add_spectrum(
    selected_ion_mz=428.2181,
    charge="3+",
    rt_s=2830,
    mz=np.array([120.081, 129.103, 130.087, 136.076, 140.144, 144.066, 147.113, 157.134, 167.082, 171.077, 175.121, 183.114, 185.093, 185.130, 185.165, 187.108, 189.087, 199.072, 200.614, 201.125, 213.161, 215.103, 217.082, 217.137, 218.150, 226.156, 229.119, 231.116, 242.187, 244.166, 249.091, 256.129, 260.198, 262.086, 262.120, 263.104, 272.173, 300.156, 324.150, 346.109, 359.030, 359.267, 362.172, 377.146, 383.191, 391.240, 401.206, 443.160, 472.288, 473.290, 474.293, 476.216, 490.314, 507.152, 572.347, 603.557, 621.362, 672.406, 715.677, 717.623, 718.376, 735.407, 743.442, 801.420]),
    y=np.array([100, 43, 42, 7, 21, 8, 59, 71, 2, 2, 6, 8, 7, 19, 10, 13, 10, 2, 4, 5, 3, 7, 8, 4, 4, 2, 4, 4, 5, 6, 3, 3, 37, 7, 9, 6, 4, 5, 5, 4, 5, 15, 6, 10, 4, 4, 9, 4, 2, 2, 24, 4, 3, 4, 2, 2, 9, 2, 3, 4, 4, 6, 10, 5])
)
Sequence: ALDTM(ox)NFDVIK
Match confidence: high, 99%
Other contenders: none in contention
Chemical formula: C56H91N13O19S
Precursor error: +3.9 ppm
Intensity explained: 78%
Backbone bonds with an ion: 9 of 10
Stretches of unproven order: A1-L2
Matched peaks: y1 = 147.11 | y2 = 260.20 | y3 = 359.27 | y4 = 474.29 | y5 = 621.36 | y6 = 735.41 | b2 = 185.13 | b3 = 300.16 | b4 = 401.21 | y1-H2O = 129.10 | y1-NH3 = 130.09 | y2-H2O = 242.19 | y6-NH3 = 718.38 | b4-H2O = 383.19 | a2 = 157.13 | internal VI-CO = 185.17 | internal DV-CO = 187.11 | internal DT-CO = 189.09 | internal DT-H2O = 199.07 | internal LD-CO = 201.13 | internal VI = 213.16 | internal DV = 215.10 | internal DT = 217.08 | internal LD = 229.12 | internal TM(ox) = 249.09 | internal M(ox)N = 262.09 | internal NF = 262.12 | internal FD = 263.10 | internal FDV = 362.17 | internal NFD = 377.15 | internal NFDV = 476.22 | imm. F = 120.08

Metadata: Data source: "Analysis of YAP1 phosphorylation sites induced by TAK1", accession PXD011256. The biological source of the sample is Homo sapiens. Conditions of this sample: strain: HEK293T; material: cells; genotype: Flag-YAP with HA-TAK1 kinase-dead overexpression; extract: anti-Flag immunoprecipitate (YAP). Enzyme: trypsin. The measurements used LTQ Orbitrap Elite as the mass spectrometer and HCD for fragmentation.